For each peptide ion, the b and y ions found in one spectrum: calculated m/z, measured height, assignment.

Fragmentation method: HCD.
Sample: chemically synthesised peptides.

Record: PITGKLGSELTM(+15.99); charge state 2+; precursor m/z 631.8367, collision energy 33
166.053	93	y1
211.144	54	b2
267.101	100	y2
312.192	16	b3
369.213	4	b4
380.185	9	y3
442.248	5	b9(2+)
497.308	14	b5
498.790	6	b10(2+)
549.314	2	b11(2+)
583.310	2	y11(2+)
596.260	1	y5
610.392	10	b6
653.281	4	y6
667.414	4	b7
754.446	4	b8
766.365	4	y7
883.488	14	b9
894.460	3	y8
951.482	10	y9
996.572	17	b10
1052.529	51	y10
1097.620	8	b11
1165.613	8	y11

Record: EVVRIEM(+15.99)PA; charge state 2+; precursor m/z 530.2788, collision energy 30
187.108	100	y2
229.118	6	b2
334.143	6	y3
363.711	1	b6(2+)
437.229	4	b7(2+)
484.288	2	b4
597.372	2	b5
726.414	17	b6
732.371	4	y6
831.439	10	y7
873.450	59	b7

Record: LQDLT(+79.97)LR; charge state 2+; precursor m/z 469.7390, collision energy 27
175.119	21	y1
242.150	60	b2
288.203	41	y2
357.177	18	b3
413.197	14	y6(2+)
469.217	35	y3
470.261	26	b4
582.301	9	y4
697.328	100	y5
825.387	7	y6

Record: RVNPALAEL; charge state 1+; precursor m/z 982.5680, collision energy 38
256.177	64	b2
370.220	100	b3
467.272	29	b4
538.310	31	b5
613.356	62	y6
651.394	40	b6
722.431	33	b7
851.473	87	b8

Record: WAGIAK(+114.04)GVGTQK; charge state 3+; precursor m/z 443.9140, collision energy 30
147.113	15	y1
258.124	15	b2
266.658	1	y5(2+)
275.171	8	y2
315.145	12	b3
371.206	2	b6(2+)
376.219	7	y3
416.238	14	y7(2+)
428.229	4	b4
433.241	54	y4
451.756	16	y8(2+)
499.266	17	b5
508.298	8	y9(2+)
528.285	2	b10(2+)
532.309	17	y5
536.809	5	y10(2+)
572.328	11	y11(2+)
589.330	100	y6
741.404	1	b6
798.426	2	b7
831.468	11	y7
902.505	17	y8

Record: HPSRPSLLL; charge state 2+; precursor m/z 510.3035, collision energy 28
132.102	5	y1
235.119	17	b2
245.186	5	y2
388.214	6	b7(2+)
441.774	21	y8(2+)
444.756	25	b8(2+)
478.252	1	b4
542.355	2	y5
775.421	5	b7
785.488	14	y7
882.541	100	y8
888.505	3	b8

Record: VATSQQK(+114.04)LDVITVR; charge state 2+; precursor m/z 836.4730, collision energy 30
171.113	23	b2
175.119	30	y1
272.160	16	b3
274.187	15	y2
375.235	72	y3
487.251	8	b5
488.319	52	y4
587.388	50	y5
593.351	8	y9(2+)
615.310	8	b6
649.359	6	b11(2+)
657.380	7	y10(2+)
700.896	31	y11(2+)
702.414	77	y6
751.420	36	y12(2+)
786.939	15	y13(2+)
815.499	100	y7
857.448	11	b7
970.532	8	b8
1057.636	76	y8
1085.559	7	b9
1184.627	5	b10
1185.695	63	y9
1297.711	9	b11
1313.754	19	y10
1400.786	18	y11
1501.833	8	y12

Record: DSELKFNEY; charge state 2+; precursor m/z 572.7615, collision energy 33
182.081	100	y1
203.066	39	b2
311.124	4	y2
332.109	46	b3
425.167	4	y3
445.193	17	b4
572.235	5	y4
573.288	4	b5
700.330	37	y5
720.356	19	b6
813.414	28	y6
834.399	20	b7
942.457	11	y7
963.442	15	b8

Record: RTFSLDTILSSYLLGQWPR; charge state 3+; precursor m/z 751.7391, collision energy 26
175.119	7	y1
272.172	37	y2
411.211	3	b7(2+)
458.251	23	y3
467.753	13	b8(2+)
524.295	23	b9(2+)
560.301	3	y9(2+)
567.811	7	b10(2+)
586.310	17	y4
643.331	100	y5
660.359	7	y11(2+)
749.401	23	b13(2+)
756.415	70	y6
821.415	20	b7
869.499	40	y7
934.499	33	b8
1032.562	20	y8
1047.583	7	b9
1119.595	13	y9
1134.615	7	b10
1206.627	17	y10
1221.647	7	b11
1384.711	13	b12

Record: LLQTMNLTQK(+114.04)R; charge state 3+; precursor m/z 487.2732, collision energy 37
175.119	34	y1
227.175	16	b2
355.234	6	b3
380.227	2	y5(2+)
417.257	20	y2
456.282	5	b4
545.315	59	y3
587.322	4	b5
646.363	100	y4
759.447	35	y5
873.490	42	y6
1004.531	27	y7
1105.578	16	y8

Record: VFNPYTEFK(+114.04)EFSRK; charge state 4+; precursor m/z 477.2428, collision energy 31
147.113	6	y1
247.144	11	b2
303.214	2	y2
361.187	27	b3
390.246	7	y3
454.751	11	y6(2+)
458.240	13	b4
515.928	11	y11(3+)
528.285	40	y7(2+)
537.314	13	y4
592.807	21	y8(2+)
621.303	6	b5
643.330	100	y9(2+)
666.357	23	y5
724.862	14	y10(2+)
773.388	39	y11(2+)
908.495	9	y6
1055.563	9	y7

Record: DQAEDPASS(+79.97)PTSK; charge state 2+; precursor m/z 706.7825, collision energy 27
147.113	3	y1
234.145	5	y2
244.093	98	b2
315.130	43	b3
427.686	5	y8(2+)
432.245	17	y4
444.173	18	b4
485.200	4	y9(2+)
559.199	20	b5
585.240	3	y11(2+)
649.269	4	y12(2+)
686.276	9	y6
727.289	4	b7
814.321	3	b8
854.366	100	y8
969.392	42	y9
1098.435	14	y10
1169.472	48	y11